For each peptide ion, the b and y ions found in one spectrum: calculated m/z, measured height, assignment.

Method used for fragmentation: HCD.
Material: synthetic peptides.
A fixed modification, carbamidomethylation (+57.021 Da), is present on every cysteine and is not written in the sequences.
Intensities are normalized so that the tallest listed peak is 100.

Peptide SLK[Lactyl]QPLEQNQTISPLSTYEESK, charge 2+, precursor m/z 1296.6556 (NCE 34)
234.145 -> 32 [y2]
401.239 -> 55 [b3]
655.293 -> 42 [y5]
756.341 -> 31 [y6]
843.373 -> 51 [y7]
1053.510 -> 84 [y9]
1140.542 -> 100 [y10]
1354.674 -> 31 [y12]

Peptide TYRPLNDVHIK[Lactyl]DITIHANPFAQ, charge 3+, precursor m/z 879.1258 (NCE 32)
147.076 -> 55 [y1]
218.114 -> 45 [y2]
365.182 -> 7 [y3]
373.203 -> 6 [b6^2]
421.219 -> 18 [b3]
430.717 -> 6 [b7^2]
449.233 -> 1 [y8^2]
462.235 -> 83 [y4]
480.251 -> 17 [b8^2]
518.272 -> 1 [b4]
548.780 -> 40 [b9^2]
556.298 -> 6 [y10^2]
576.278 -> 21 [y5]
605.322 -> 21 [b10^2]
647.315 -> 1 [y6]
705.380 -> 23 [b11^2]
762.894 -> 17 [b12^2]
770.412 -> 8 [y13^2]
784.374 -> 18 [y7]
819.436 -> 20 [b13^2]
838.941 -> 3 [y14^2]
860.426 -> 100 [b7]
869.960 -> 46 [b14^2]
888.476 -> 4 [y15^2]
897.458 -> 9 [y8]
926.502 -> 31 [b15^2]
959.495 -> 42 [b8]
995.031 -> 27 [b16^2]
998.505 -> 12 [y9]
1030.550 -> 16 [b17^2]
1059.553 -> 3 [y18^2]
1087.571 -> 95 [b18^2]
1096.553 -> 12 [b9]
1136.098 -> 6 [b19^2]
1209.632 -> 13 [b20^2]
1209.637 -> 13 [b10]
1245.150 -> 3 [b21^2]
1426.733 -> 12 [y12]
1524.781 -> 11 [b12]
1539.817 -> 7 [y13]
1851.996 -> 6 [b15]

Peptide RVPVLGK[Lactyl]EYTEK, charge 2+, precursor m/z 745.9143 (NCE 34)
147.113 -> 54 [y1]
256.177 -> 26 [b2]
276.155 -> 24 [y2]
377.203 -> 35 [y3]
411.763 -> 14 [b7^2]
452.298 -> 25 [b4]
476.285 -> 13 [b8^2]
540.266 -> 29 [y4]
565.382 -> 39 [b5]
608.340 -> 8 [b10^2]
618.330 -> 8 [y10^2]
622.404 -> 15 [b6]
669.309 -> 13 [y5]
822.520 -> 38 [b7]
926.447 -> 19 [y7]
951.562 -> 100 [b8]
1039.531 -> 16 [y8]
1114.625 -> 40 [b9]
1215.673 -> 29 [b10]
1235.652 -> 18 [y10]
1334.720 -> 5 [y11]
1344.716 -> 43 [b11]

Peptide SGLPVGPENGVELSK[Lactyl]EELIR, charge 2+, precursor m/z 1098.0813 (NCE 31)
145.061 -> 2 [b2]
175.119 -> 15 [y1]
258.145 -> 6 [b3]
288.203 -> 5 [y2]
355.198 -> 14 [b4]
401.287 -> 6 [y3]
454.266 -> 10 [b5]
511.287 -> 8 [b6]
530.330 -> 5 [y4]
659.372 -> 6 [y5]
737.383 -> 2 [b8]
833.420 -> 1 [b16^2]
842.941 -> 10 [y14^2]
851.426 -> 2 [b9]
859.488 -> 6 [y6]
871.452 -> 21 [y15^2]
908.447 -> 2 [b10]
920.986 -> 3 [y16^2]
946.520 -> 16 [y7]
969.513 -> 100 [y17^2]
1007.516 -> 4 [b11]
1011.026 -> 1 [b19^2]
1026.055 -> 4 [y18^2]
1059.604 -> 10 [y8]
1136.558 -> 1 [b12]
1188.647 -> 20 [y9]
1249.642 -> 1 [b13]
1287.715 -> 5 [y10]
1336.674 -> 1 [b14]
1344.737 -> 8 [y11]
1458.780 -> 5 [y12]
1587.822 -> 1 [y13]
1684.875 -> 8 [y14]
1741.897 -> 16 [y15]
1840.965 -> 2 [y16]
1938.018 -> 3 [y17]

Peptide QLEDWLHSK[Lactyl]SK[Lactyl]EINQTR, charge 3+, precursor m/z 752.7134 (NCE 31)
175.119 -> 80 [y1]
242.150 -> 45 [b2]
259.638 -> 2 [y4^2]
276.167 -> 19 [y2]
316.180 -> 4 [y5^2]
371.193 -> 5 [b3]
404.225 -> 48 [y3]
461.725 -> 4 [b7^2]
480.759 -> 9 [y7^2]
486.219 -> 1 [b4]
505.241 -> 8 [b8^2]
518.268 -> 97 [y4]
624.333 -> 7 [y9^2]
631.352 -> 68 [y5]
667.849 -> 6 [y10^2]
672.299 -> 47 [b5]
736.379 -> 51 [y11^2]
760.395 -> 100 [y6]
785.383 -> 2 [b6]
792.921 -> 25 [y12^2]
869.936 -> 3 [b13^2]
885.960 -> 22 [y13^2]
922.442 -> 4 [b7]
926.957 -> 4 [b14^2]
943.474 -> 35 [y14^2]
960.511 -> 40 [y7]
990.987 -> 2 [b15^2]
1007.995 -> 84 [y15^2]
1009.474 -> 25 [b8]
1047.543 -> 66 [y8]
1064.537 -> 31 [y16^2]
1209.590 -> 2 [b9]
1247.659 -> 23 [y9]
1296.622 -> 13 [b10]
1334.691 -> 49 [y10]
1471.750 -> 9 [y11]

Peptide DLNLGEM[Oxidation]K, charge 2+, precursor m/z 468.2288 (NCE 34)
147.113 -> 38 [y1]
229.118 -> 66 [b2]
294.148 -> 58 [y2]
343.161 -> 36 [b3]
423.191 -> 7 [y3]
480.212 -> 100 [y4]
593.296 -> 48 [y5]
707.339 -> 78 [y6]

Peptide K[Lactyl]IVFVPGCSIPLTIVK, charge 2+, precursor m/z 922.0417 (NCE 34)
147.113 -> 7 [y1]
246.181 -> 6 [y2]
314.207 -> 67 [b2]
359.265 -> 5 [y3]
413.276 -> 84 [b3]
460.313 -> 8 [y4]
560.344 -> 28 [b4]
659.413 -> 7 [b5]
670.450 -> 100 [y6]
783.534 -> 4 [y7]
870.566 -> 5 [y8]
1087.618 -> 4 [y10]

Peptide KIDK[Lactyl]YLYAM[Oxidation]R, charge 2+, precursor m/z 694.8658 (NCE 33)
175.119 -> 98 [y1]
242.186 -> 43 [b2]
357.213 -> 52 [b3]
556.255 -> 54 [y4]
557.329 -> 19 [b4]
669.339 -> 39 [y5]
720.393 -> 27 [b5]
832.402 -> 54 [y6]
833.477 -> 14 [b6]
1032.518 -> 30 [y7]
1147.545 -> 100 [y8]
1260.629 -> 48 [y9]

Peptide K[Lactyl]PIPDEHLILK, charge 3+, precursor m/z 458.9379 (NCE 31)
147.113 -> 92 [y1]
187.144 -> 4 [y3^2]
260.197 -> 38 [y2]
298.176 -> 27 [b2]
312.216 -> 19 [y5^2]
373.281 -> 18 [y3]
376.737 -> 31 [y6^2]
411.260 -> 83 [b3]
434.250 -> 7 [y7^2]
445.224 -> 80 [b7^2]
482.777 -> 100 [y8^2]
486.365 -> 19 [y4]
501.766 -> 35 [b8^2]
539.319 -> 10 [y9^2]
558.308 -> 19 [b9^2]
587.845 -> 1 [y10^2]
614.850 -> 9 [b10^2]
623.340 -> 58 [b5]
623.424 -> 7 [y5]
752.383 -> 24 [b6]
752.466 -> 11 [y6]
867.493 -> 11 [y7]
889.441 -> 4 [b7]
964.546 -> 82 [y8]
1002.525 -> 7 [b8]
1077.630 -> 2 [y9]
1115.609 -> 1 [b9]